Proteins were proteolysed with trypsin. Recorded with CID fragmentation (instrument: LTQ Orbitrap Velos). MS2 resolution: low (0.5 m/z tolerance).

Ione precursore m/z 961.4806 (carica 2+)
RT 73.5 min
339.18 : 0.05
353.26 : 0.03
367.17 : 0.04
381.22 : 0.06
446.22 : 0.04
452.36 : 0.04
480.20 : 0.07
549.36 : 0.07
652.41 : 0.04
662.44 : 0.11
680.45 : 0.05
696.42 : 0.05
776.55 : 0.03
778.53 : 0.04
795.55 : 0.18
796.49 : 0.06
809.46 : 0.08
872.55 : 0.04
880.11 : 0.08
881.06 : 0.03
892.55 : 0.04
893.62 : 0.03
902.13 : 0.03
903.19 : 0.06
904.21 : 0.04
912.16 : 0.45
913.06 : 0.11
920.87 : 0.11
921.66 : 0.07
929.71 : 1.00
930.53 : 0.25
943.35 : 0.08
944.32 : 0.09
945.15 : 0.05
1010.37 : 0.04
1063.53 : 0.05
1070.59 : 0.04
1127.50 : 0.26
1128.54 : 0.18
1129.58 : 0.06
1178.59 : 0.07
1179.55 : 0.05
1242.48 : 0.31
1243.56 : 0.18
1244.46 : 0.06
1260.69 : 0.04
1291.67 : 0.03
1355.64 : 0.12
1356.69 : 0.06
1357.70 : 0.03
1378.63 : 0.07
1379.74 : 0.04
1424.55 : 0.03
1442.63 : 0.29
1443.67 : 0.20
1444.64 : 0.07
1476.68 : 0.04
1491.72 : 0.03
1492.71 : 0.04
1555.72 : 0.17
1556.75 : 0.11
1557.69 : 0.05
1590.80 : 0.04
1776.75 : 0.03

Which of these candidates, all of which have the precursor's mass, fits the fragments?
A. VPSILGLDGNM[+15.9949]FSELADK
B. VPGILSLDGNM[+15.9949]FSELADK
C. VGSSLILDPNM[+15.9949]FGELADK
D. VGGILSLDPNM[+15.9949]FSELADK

B, sequence VPGILSLDGNM[+15.9949]FSELADK.

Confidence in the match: 99%
Fragment annotation: 339.18 (a4), 367.17 (b4), 446.22 (y4), 452.36 (a5), 480.20 (b5), 549.36 (b6-H2O), 652.41 (a7), 662.44 (b7-H2O or y6), 680.45 (b7), 795.55 (b8), 796.49 (b8 isotope), 809.46 (y7), 912.16 (y17 2+), 1070.59 (y9), 1127.50 (y10), 1128.54 (y10 isotope), 1242.48 (y11), 1260.69 (b12), 1355.64 (y12), 1356.69 (y12 isotope), 1424.55 (y13-H2O), 1442.63 (y13), 1443.67 (y13 isotope), 1476.68 (b14), 1555.72 (y14), 1556.75 (y14 isotope)